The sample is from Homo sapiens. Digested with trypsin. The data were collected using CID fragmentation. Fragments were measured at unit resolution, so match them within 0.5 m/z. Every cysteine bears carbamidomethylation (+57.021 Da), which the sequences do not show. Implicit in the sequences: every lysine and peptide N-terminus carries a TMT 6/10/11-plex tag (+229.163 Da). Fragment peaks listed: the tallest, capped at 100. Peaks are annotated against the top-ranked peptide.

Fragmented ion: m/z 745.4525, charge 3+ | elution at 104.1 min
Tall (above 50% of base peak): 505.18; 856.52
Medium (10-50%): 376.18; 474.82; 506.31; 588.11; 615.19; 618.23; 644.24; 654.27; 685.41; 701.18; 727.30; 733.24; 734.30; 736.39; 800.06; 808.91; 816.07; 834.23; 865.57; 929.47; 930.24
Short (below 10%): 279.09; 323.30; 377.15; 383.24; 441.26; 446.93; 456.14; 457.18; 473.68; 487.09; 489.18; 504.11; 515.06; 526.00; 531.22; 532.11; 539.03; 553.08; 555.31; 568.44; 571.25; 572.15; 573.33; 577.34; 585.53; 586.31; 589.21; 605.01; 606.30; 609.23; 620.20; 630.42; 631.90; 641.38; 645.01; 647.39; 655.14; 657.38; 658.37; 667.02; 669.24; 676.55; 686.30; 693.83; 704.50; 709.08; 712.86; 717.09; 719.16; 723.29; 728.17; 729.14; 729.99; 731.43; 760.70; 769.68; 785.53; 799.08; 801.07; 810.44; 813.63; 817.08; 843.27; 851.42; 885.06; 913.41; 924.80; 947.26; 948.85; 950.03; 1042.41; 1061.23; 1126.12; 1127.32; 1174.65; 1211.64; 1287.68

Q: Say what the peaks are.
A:
376.18 y1
505.18 y2
618.23 y3
834.23 y5
457.18 b2
620.20 b3
733.24 b4
1174.65 b8
588.11 b8^2
1287.68 b9
808.91 b12^2
865.57 b13^2
487.09 y2-H2O
929.47 y6-H2O
800.06 b12-H2O^2
856.52 b13-H2O^2
531.22 b7^2 or y7^2
644.24 b9^2 or y9^2
701.18 b10^2 or y4-H2O
377.15 y1 isotope
506.31 y2 isotope

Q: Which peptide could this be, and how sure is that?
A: NLYLSQLIILDTLEK - secure, 99%

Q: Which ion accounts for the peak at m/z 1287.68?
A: At m/z 1287.68: b9, corresponding to the first 9 residues (NLYLSQLII), charge 1+.

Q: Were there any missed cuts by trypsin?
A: No site was missed.

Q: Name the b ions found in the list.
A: b2, b3, b4, b8, b9, b12 and b13.